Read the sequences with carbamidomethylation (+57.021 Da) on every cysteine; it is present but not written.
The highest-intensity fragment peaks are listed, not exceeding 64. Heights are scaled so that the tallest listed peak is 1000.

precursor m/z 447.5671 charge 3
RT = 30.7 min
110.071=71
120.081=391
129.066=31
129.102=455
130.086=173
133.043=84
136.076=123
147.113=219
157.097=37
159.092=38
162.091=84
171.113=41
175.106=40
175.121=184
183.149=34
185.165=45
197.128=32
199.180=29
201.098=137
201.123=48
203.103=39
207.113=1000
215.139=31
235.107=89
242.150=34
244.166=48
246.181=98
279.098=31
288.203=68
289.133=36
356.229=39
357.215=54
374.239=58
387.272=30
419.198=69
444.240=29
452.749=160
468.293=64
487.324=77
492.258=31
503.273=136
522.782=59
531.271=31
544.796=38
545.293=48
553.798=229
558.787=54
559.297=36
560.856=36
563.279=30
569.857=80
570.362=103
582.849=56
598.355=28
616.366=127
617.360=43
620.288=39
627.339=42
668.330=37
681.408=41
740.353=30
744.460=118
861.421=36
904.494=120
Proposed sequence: SFTTCKEIQVK
Match confidence: 0.99
Mods: only the fixed ones
Theoretical neutral mass: 1339.6806 Da
Error: -0.8 ppm
Bond coverage: 9 of 10
Order not fixed by the main ion series: S1-F2
Peak identities:
110.071=71 = none
120.081=391 = immonium F
129.066=31 = none
129.102=455 = y1-H2O
130.086=173 = y1-NH3
133.043=84 = immonium C(cam)
136.076=123 = none
147.113=219 = y1
157.097=37 = none
159.092=38 = none
162.091=84 = none
171.113=41 = none
175.106=40 = none
175.121=184 = none
183.149=34 = none
185.165=45 = none
197.128=32 = none
199.180=29 = none
201.098=137 = none
201.123=48 = none
203.103=39 = internal-TT
207.113=1000 = a2
215.139=31 = none
235.107=89 = b2
242.150=34 = internal-IQ
244.166=48 = y4++
246.181=98 = y2
279.098=31 = none
288.203=68 = none
289.133=36 = internal-CK
356.229=39 = y3-H2O
357.215=54 = y3-NH3
374.239=58 = y3
387.272=30 = none
419.198=69 = none
444.240=29 = y7-NH3++
452.749=160 = y7++
468.293=64 = none
487.324=77 = y4
492.258=31 = none
503.273=136 = y8++
522.782=59 = none
531.271=31 = none
544.796=38 = y9-H2O++
545.293=48 = y9-H2O++ iso1
553.798=229 = y9++
558.787=54 = none
559.297=36 = none
560.856=36 = none
563.279=30 = none
569.857=80 = none
570.362=103 = none
582.849=56 = none
598.355=28 = y5-H2O
616.366=127 = y5
617.360=43 = none
620.288=39 = none
627.339=42 = none
668.330=37 = none
681.408=41 = none
740.353=30 = none
744.460=118 = y6
861.421=36 = none
904.494=120 = y7

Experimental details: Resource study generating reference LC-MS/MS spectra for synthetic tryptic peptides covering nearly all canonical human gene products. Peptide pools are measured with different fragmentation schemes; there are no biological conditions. Conditions of this sample: run type: standard. Fragmentation | HCD. Source: synthetic peptides.